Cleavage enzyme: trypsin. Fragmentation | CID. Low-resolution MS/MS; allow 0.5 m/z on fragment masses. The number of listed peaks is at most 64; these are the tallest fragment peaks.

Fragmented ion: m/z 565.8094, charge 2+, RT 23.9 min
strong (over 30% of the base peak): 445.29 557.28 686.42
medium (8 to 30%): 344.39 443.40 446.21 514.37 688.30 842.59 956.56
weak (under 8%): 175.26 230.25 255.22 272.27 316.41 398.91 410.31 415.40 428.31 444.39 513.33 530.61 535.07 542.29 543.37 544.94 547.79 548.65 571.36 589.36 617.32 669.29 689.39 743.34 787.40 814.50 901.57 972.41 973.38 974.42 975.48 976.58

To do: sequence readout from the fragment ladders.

For the precursor at m/z 565.8094 in charge state 2+, the neutral mass is 1129.604 Da.

y ions, from the C-terminus, starting at water plus a proton (19.018):
y1 175.26: +156.24 = R
y? 445.29: +270.03 = a gap consistent with N + R
y? 617.32: +172.03 = a gap consistent with A + T, or D + G
y? 688.30: +70.98 = A
y? 787.40: +99.10 = V
Spacing between the final y ion and MH+: 343.21 = N with the terminal +229.16

b-ion ladder, read starting at the N-terminus, from a single proton (1.007):
b1 344.39: +343.38 = N with the terminal +229.16
b2 443.40: +99.01 = V
b3 514.37: +70.97 = A
b4 571.36: +56.99 = G
b5 686.42: +115.06 = D
b6 743.34: +56.92 = G
b7 842.59: +99.25 = V
b8 956.56: +113.97 = N
The gap from the last b ion to the whole peptide (MH+, less water) is 156.04, which corresponds to R

Calculated mass 1129.604 Da; matched peptide (+229.16)-NVAGDGVNR.

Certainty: high
Peaks accounted for:
y1: 175.26
b1: 344.39
a2: 415.40
y4-NH3: 428.31
b2: 443.40
b2 isotope: 444.39
y4: 445.29
y4 isotope: 446.21
b3: 514.37
prec-H2O(2+): 557.28
b4: 571.36
y6: 617.32
b5: 686.42
y7: 688.30
y7 isotope: 689.39
b6: 743.34
y8: 787.40
b7: 842.59
b8: 956.56